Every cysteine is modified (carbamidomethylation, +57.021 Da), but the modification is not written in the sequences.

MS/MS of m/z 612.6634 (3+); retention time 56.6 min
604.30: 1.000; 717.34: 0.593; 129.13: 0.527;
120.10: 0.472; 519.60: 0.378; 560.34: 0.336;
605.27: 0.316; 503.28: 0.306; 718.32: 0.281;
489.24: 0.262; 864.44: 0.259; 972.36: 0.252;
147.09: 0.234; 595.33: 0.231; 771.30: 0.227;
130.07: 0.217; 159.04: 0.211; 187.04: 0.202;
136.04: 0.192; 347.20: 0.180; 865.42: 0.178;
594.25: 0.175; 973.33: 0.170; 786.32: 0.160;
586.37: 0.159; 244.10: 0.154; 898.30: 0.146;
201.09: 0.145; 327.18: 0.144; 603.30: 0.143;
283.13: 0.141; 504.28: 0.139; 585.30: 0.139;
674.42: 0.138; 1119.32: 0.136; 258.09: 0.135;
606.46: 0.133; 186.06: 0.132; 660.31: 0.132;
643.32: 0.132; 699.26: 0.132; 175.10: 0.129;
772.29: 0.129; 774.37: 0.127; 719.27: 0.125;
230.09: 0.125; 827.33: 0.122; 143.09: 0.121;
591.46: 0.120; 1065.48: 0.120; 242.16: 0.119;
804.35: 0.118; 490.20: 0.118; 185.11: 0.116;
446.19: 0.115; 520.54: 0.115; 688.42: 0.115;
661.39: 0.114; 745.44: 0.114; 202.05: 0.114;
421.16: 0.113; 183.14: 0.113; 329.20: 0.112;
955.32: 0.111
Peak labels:
147.09	y1 +K
347.20	y3 +SI
446.19	y4 +V
503.28	y5 +G
604.30	y6 +T
717.34	y7 +L
864.44	y8 +F
1065.48	y10 +SN
674.42	y13^2+ +PGQ
242.16	b2 +KL
329.20	b3 +S
489.24	b4 +C
643.32	b6 +PG
771.30	b7 +Q
972.36	b9 +SN
560.34	b10^2+ +F
129.13	y1-H2O
586.37	b5 or y6-H2O
745.44	b14^2+ or y14-H2O^2+
120.10	Imm-F
490.20	b4 M+1
504.28	y5 M+1
605.27	y6 M+1
718.32	y7 M+1
772.29	b7 M+1
865.42	y8 M+1
973.33	b9 M+1
Top candidate: KLSCPGQSNFLTGVSIK
Posterior probability: 0.99
Other candidates: none found
PTMs: only the fixed ones; Error: +3.9 ppm; Source protein: Vitelline membrane outer layer protein 1 homolog (A0A913WQK0); Organism: Exaiptasia diaphana; Measured neutral mass: 1834.968 Da; Residues whose order the peaks leave open: K1-L2, P5-G6, S8-N9, S15-I16

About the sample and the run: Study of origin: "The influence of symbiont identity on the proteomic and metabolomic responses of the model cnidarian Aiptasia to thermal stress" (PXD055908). The sample comes from Exaiptasia diaphana. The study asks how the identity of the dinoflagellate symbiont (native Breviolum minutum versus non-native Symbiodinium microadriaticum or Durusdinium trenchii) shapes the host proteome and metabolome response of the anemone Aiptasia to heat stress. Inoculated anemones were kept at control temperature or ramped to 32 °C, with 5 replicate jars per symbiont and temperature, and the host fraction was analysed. Sample details: material: host tissue fraction (symbionts removed). The proteins had been digested by trypsin. Acquisition details: instrument Orbitrap Fusion Lumos, fragmentation HCD. Fragment tolerance: 0.5 m/z.